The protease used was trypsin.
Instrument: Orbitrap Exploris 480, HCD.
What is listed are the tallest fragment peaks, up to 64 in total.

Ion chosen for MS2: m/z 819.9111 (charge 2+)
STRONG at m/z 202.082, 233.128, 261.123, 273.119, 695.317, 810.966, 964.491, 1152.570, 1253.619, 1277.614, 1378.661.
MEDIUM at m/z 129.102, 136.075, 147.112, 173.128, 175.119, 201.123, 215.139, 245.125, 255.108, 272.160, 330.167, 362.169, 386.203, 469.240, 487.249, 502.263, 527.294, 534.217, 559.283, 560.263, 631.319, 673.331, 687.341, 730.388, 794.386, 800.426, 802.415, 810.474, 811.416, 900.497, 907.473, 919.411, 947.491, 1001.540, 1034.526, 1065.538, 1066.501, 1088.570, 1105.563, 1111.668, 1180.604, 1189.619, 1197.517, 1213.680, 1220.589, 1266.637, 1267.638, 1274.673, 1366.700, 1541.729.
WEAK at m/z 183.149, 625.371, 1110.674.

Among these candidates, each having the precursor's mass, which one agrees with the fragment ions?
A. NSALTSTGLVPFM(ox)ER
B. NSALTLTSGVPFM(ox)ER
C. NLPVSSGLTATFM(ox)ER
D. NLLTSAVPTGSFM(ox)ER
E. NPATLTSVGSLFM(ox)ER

A = NSALTSTGLVPFM(ox)ER. Matched ions (b and y): 13 for A, 10 for B, 1 for C, 1 for D and 1 for E.

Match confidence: 99%
Peak identities:
175.119 → y1+
202.082 → b2+
245.125 → a3+
255.108 → b3-H2O+
272.160 → int(SAL)
273.119 → b3+
386.203 → b4+
469.240 → b5-H2O+
487.249 → b5+
631.319 → y5-CH4SO+
695.317 → y5+
730.388 → y6-CH4SO+
794.386 → y6+
900.497 → y8-CH4SO+
907.473 → y7+
964.491 → y8+
1001.540 → y9-CH4SO+
1065.538 → y9+
1088.570 → y10-CH4SO+
1152.570 → y10+
1189.619 → y11-CH4SO+
1253.619 → y11+
1366.700 → y12+